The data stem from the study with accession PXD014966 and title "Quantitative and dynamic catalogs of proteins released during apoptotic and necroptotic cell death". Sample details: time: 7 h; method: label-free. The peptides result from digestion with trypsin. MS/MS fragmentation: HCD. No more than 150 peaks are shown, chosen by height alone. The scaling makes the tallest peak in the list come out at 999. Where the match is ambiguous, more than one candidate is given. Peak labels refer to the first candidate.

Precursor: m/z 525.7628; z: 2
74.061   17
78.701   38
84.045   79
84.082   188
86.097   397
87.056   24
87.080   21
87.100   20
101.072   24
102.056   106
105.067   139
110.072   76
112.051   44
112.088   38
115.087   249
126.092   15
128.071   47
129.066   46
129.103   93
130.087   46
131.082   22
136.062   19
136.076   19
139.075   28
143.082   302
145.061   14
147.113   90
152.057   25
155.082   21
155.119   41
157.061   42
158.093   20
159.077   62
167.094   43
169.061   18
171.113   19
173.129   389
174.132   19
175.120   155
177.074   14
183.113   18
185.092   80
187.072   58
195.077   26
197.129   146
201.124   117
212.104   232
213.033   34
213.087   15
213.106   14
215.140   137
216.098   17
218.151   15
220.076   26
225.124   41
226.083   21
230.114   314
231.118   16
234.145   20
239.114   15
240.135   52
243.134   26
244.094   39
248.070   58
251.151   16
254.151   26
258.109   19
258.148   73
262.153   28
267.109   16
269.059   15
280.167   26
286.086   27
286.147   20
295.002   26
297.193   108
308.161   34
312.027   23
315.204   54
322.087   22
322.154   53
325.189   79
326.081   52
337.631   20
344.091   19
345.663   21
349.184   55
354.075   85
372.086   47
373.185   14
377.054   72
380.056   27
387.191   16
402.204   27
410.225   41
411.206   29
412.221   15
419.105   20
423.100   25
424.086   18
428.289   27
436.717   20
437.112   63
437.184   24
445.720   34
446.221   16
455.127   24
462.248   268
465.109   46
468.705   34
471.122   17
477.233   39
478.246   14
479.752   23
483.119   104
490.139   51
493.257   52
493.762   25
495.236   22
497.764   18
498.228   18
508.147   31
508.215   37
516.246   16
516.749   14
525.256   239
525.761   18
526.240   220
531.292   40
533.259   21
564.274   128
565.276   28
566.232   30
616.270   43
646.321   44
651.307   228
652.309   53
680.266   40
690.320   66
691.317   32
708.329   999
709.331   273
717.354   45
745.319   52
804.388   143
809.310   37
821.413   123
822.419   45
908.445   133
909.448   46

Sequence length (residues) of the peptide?
Its length is 11 residues.

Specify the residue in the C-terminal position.
R = arginine.

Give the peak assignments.
y7 at 708.329 | Imm-L/I at 86.097 | internal-SL-CO at 173.129 | b3 at 230.114 | b2 at 143.082 | y7 isotope at 709.331 | a2 at 115.087 | b3-H2O at 212.104 | y6 at 651.307 | y1 at 175.120 | y8-NH3 at 804.388 | y9 at 908.445 | y5 at 564.274 | y8 at 821.413 | internal-SL at 201.124 | Imm-Q-NH3 at 84.045 | b4-H2O at 325.189 | internal-SLG at 258.148 | y7-H2O at 690.320 | internal-AS at 159.077 | y3 at 349.184 | y6 isotope at 652.309 | internal-SLG-H2O at 240.135 | y9 isotope at 909.448 | y8 isotope at 822.419 | Imm-R-NH3 at 112.088 | y9-H2O++ at 445.720 | y7-H2O isotope at 691.317 | y8++ at 411.206 | y5 isotope at 565.276 | y2 at 262.153 | y8-H2O++ at 402.204 | Imm-Q at 101.072 | internal-AS-CO at 131.082 | y7-H2O++ at 345.663 | y1-NH3 at 158.093 | Imm-L/I isotope at 87.100 | internal-LG at 171.113 | internal-SL-CO isotope at 174.132 | internal-SL-H2O at 183.113 | prec++ at 525.761 | internal-SQ at 216.098 | b3 isotope at 231.118 | y9-H2O++ isotope at 446.221 | b3-H2O isotope at 213.106 | internal-GS at 145.061

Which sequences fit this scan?
AASLGSSQSSR
ID confidence: high